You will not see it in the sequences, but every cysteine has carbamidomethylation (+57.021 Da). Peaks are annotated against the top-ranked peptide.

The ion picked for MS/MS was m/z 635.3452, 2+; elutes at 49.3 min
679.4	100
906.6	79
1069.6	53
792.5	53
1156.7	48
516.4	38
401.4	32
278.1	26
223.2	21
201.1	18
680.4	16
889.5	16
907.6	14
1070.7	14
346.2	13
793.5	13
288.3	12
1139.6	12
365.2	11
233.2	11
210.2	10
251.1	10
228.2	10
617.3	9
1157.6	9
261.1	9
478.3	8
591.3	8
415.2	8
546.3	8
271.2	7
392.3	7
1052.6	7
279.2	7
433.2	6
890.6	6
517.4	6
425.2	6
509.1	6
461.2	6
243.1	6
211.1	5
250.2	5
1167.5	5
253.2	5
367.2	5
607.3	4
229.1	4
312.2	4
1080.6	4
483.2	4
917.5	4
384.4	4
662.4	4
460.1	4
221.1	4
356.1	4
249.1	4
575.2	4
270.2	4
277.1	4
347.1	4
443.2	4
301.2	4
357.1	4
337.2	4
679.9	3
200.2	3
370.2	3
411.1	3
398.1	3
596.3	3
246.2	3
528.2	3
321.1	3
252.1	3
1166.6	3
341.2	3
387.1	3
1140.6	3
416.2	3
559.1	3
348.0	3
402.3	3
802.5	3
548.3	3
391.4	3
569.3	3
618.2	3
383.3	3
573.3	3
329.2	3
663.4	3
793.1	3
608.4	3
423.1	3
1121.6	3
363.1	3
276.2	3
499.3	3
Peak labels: 679.4 y5; 906.6 y7; 1069.6 y8; 792.5 y6; 1156.7 y9; 516.4 y4; 401.4 y3; 201.1 b2; 889.5 y7-NH3; 907.6 y7+i; 1070.7 y8+i; 346.2 b3-H2O; 288.3 y2; 1139.6 y9-NH3; 1157.6 y9+i; 478.3 b4; 591.3 b5; 271.2 y2-NH3; 890.6 y7-NH3+i; 517.4 y4+i; 461.2 b4-NH3; 662.4 y5-NH3; 270.2 y2-H2O; 1140.6 y9-NH3+i; 402.3 y3+i; 573.3 b5-H2O; 499.3 y4-NH3
Proposed peptide: LSYNLYDLLR
Certainty: very strong, 99%
Modifications: none
Molecular formula: C59H92N14O17
Monoisotopic mass: 1268.6765 Da
Mass error: -0.5 ppm
Intensity explained: 59%
Bonds covered: 8 of 9
Termini: one end was not made by the enzyme

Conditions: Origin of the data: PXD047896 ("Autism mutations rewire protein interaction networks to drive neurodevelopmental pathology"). Sampled organism(s): Homo sapiens. Sample conditions: method: Orbitrap Fusion Lumos, label-free. Enzymatic digestion was performed using trypsin. Ions fragmented via HCD. MS2 resolution: low (0.5 m/z tolerance).